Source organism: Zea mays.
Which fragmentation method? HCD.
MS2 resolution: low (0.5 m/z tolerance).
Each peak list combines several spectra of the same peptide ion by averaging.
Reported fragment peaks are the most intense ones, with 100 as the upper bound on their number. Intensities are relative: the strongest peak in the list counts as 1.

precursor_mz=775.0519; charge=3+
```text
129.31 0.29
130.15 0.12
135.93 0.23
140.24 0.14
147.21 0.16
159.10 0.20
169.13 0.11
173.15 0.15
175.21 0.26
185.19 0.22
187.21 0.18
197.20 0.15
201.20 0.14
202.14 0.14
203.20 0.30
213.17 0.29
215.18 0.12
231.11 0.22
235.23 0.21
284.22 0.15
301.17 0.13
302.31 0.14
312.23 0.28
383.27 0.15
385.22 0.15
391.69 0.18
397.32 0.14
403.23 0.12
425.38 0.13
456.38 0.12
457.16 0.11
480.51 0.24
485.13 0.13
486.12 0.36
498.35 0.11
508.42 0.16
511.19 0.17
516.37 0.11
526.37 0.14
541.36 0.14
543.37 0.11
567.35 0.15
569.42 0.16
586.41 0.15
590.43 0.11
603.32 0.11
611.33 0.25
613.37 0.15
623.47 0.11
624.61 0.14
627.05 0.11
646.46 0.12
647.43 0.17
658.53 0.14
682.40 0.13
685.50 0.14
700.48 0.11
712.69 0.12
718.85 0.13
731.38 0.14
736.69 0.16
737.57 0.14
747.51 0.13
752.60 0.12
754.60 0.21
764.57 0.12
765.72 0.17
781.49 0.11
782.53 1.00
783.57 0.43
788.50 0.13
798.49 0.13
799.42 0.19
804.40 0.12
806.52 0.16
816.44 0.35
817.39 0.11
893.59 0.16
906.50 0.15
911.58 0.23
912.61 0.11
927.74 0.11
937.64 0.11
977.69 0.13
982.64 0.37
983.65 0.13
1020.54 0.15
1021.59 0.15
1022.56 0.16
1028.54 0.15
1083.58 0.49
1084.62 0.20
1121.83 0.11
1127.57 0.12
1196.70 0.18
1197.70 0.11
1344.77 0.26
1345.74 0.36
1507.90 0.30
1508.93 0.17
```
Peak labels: 782.53 -> y7 | 1083.58 -> y10 | 783.57 -> y7 iso1 | 982.64 -> y9 | 816.44 -> b8 | 1507.90 -> y14 | 203.20 -> a2 | 213.17 -> b2-H2O | 911.58 -> y8 | 231.11 -> b2 | 754.60 -> y14 2+ | 1084.62 -> y10 iso1 | 799.42 -> b8-NH3 | 1196.70 -> y11 | 1508.93 -> y14 iso1 | 893.59 -> y8-H2O | 147.21 -> y1 | 1028.54 -> b10 | 383.27 -> y3 | 385.22 -> b4-H2O | 685.50 -> y6 | 788.50 -> a8 | 798.49 -> b8-H2O | 983.65 -> y9 iso1 | 403.23 -> b4 | 1127.57 -> b11 | 456.38 -> y8 2+ | 603.32 -> b6 | 912.61 -> y8 iso1 | 516.37 -> b5 | 817.39 -> b8 iso1 | 498.35 -> b5-H2O | 1197.70 -> y11 iso1
Top hit: TEGDLSNVPDVLTAEPNSTHVK, 0.99
PTMs: none
Molecular formula: C98H159N27O38
Calculated mass: 2322.1339 Da
Matched intensity: 41%
Order taken from the database: T1-E2, G3-D4, N7-V8, P9-D10, N17-T19, H20-V21